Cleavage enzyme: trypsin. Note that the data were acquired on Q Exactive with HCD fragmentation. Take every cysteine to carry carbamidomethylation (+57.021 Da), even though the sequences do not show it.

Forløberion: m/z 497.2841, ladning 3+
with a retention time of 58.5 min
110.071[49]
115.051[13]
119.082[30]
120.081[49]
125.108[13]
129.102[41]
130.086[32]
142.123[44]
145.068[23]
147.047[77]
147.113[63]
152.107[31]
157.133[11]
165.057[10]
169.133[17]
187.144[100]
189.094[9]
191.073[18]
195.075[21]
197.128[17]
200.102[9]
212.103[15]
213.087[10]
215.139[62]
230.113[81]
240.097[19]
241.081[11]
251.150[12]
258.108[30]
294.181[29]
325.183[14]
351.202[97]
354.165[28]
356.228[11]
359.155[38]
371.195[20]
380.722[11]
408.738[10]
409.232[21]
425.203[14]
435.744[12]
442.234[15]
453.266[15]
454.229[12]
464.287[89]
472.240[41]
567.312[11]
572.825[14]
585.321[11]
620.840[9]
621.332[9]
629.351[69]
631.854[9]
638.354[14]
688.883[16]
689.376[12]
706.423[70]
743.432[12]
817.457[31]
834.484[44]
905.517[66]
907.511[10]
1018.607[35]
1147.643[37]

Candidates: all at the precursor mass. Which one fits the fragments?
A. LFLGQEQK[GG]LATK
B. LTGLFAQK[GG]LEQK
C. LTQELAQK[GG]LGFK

C; LTQELAQK[GG]LGFK. b and y ions with a match: 2 for A, 4 for B and 15 for C.

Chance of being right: 0.99
Fragment ions: {"imm F": 120.081, "y(1)-H2O": 129.102, "y(1)-NH3": 130.086, "y(1)": 147.113, "a(2)": 187.144, "b(2)-H2O": 197.128, "int(AQ)": 200.102, "int(TQ-H2O)": 212.103, "b(2)": 215.139, "int(TQ)": 230.113, "int(QE-H2O)": 240.097, "int(QE)": 258.108, "y(2)": 294.181, "b(3)-H2O": 325.183, "y(3)": 351.202, "int(K[GG]L)": 356.228, "int(TQE)": 359.155, "y(6)-NH3++": 409.232, "y(7)++": 453.266, "b(4)-H2O": 454.229, "y(4)": 464.287, "b(4)": 472.240, "b(5)-H2O": 567.312, "b(5)": 585.321, "y(10)-H2O++": 629.351, "y(10)++": 638.354, "y(11)++": 688.883, "y(5)": 706.423, "y(6)-NH3": 817.457, "y(6)": 834.484, "y(7)": 905.517, "y(8)": 1018.607, "y(9)": 1147.643}